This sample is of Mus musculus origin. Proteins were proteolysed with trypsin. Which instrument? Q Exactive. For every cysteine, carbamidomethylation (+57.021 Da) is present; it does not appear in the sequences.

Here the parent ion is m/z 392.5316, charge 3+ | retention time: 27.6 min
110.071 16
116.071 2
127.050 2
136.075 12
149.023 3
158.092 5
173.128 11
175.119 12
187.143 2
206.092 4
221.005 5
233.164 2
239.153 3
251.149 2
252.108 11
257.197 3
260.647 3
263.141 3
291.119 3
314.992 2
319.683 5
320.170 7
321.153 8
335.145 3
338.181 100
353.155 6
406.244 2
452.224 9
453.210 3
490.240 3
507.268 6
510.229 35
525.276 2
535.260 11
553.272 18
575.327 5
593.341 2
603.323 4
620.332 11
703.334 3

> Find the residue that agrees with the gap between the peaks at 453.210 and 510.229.
Between the peaks lies a gap of 57.019, matching glycine (G), for which the residue mass is 57.021.

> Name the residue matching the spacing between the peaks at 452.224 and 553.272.
Taking the difference yields 101.048, in agreement with threonine (T), residue mass 101.048.

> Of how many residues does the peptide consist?
Its length is 10 residues.

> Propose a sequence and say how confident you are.
SIHNTIGDYR
How sure: 99%

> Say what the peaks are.
| m/z | ion |
|---|---|
| 175.12 | y1 |
| 453.21 | y3 |
| 510.23 | y4 |
| 338.18 | b3 |
| 452.22 | b4 |
| 553.27 | b5 |
| 158.09 | y1-17 |
| 321.15 | y2-17 |
| 320.17 | b3-18 |
| 535.26 | b5-18 |
| 173.13 | a2 |
| 525.28 | a5 |
| 251.15 | internal IH |
| 252.11 | internal HN |
| 335.15 | internal HNT-18 |
| 353.16 | internal HNT |
| 110.07 | H immonium |
| 136.08 | Y immonium |

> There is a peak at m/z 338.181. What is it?
The ion observed at m/z 338.181 is b3. It represents the first 3 residues (SIH), charge 1+.